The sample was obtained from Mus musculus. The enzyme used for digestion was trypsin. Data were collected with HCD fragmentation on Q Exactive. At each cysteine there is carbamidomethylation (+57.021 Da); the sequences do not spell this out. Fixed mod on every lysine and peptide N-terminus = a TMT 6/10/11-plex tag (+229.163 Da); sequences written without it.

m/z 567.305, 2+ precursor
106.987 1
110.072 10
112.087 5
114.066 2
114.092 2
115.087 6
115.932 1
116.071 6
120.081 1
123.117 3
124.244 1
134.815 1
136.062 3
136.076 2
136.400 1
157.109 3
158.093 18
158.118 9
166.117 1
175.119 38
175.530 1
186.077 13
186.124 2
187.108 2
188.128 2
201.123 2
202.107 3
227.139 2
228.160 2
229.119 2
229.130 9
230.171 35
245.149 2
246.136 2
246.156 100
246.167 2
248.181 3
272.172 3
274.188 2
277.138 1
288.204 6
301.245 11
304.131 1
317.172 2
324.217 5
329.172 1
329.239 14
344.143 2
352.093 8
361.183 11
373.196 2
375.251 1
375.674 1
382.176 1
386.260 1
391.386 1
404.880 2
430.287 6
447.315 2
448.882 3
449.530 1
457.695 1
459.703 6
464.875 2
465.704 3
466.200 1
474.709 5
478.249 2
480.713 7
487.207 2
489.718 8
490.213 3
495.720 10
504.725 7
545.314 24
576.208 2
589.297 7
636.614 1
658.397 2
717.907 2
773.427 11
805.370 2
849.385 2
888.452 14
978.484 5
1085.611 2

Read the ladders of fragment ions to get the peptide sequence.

Precursor (2+) at m/z 567.305: neutral mass 1132.595 Da.

From a start of water plus a proton (19.018), the y ions read from the C-terminal end:
y1 175.119: +156.101 = R
y2 246.156: +71.037 = A
y3 361.183: +115.027 = D
y5 589.297: +228.114 = a gap consistent with D + L/I, or E + V
y7 805.370: +216.073 = a gap consistent with D + T, or E + S
From: last y ion; to: whole peptide (MH+); difference: 328.23 = V with the terminal +229.16

b series (read from the N-terminus; start 1.007, a proton):
b1 329.239: +328.232 = V with the terminal +229.16
b2 430.287: +101.048 = T
b3 545.314: +115.027 = D
b4 658.397: +113.083 = L/I
b5 773.427: +115.030 = D
b6 888.452: +115.025 = D
The last b ion falls 227.14 short of MH+ minus water, which corresponds to a gap consistent with A + R, or L/I + N, or Q + V

Spectrum assigned to VTDLDDAR (calc. 1132.593 Da). The ladders do not distinguish L from I.

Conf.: very strong
Peak annotations: 112.087 is immonium R-NH3 | 157.109 is y1-H2O | 158.093 is y1-NH3 | 175.119 is y1 | 201.123 is int(DL-CO) | 229.119 is int(DL) | 229.130 is y2-NH3 | 230.171 is intact tag | 246.156 is y2 | 301.245 is a1 | 329.239 is b1 | 344.143 is int(DLD) | 361.183 is y3 | 430.287 is b2 | 545.314 is b3 | 589.297 is y5 | 658.397 is b4 | 773.427 is b5 | 805.370 is y7 | 888.452 is b6